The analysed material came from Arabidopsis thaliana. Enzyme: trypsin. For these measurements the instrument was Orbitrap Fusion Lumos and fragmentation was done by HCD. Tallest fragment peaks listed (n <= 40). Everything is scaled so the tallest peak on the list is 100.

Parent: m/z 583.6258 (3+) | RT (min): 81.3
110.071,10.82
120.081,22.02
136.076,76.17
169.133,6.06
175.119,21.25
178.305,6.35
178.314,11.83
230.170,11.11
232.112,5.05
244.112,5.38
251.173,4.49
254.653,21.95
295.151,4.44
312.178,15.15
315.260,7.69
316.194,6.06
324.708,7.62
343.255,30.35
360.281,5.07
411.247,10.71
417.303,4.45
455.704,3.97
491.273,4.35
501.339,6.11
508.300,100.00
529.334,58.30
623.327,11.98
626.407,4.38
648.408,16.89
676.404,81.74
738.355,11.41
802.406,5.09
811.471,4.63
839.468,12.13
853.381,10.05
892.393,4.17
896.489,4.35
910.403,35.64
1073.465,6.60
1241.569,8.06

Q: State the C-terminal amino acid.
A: That is arginine (R).

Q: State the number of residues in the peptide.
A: It has 12 residues.

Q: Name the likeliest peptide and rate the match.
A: [TMT6plex]-IWFYGDDDPVHR [99%]

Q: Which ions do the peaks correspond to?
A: 508.300 (y4+); 676.404 (b3+); 136.076 (Y immonium); 529.334 (b2+); 910.403 (y8+); 343.255 (b1+); 120.081 (F immonium); 254.653 (y4++); 175.119 (y1+); 648.408 (a3+); 312.178 (y2+); 839.468 (b4+); 623.327 (y5+); 738.355 (y6+); 230.170 (cleaved tag); 110.071 (H immonium); 411.247 (y3+); 853.381 (y7+); 1241.569 (b8+); 315.260 (a1+); 1073.465 (y9+); 501.339 (a2+); 811.471 (a4+); 295.151 (y2-NH3+); 896.489 (b5+); 491.273 (y4-NH3+); 892.393 (y8-H2O+); 455.704 (y8++)

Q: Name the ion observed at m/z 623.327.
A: The ion at m/z 623.327 is y5+, corresponding to the last 5 residues (DPVHR), charge 1+.

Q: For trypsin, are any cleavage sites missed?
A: No missed cleavages.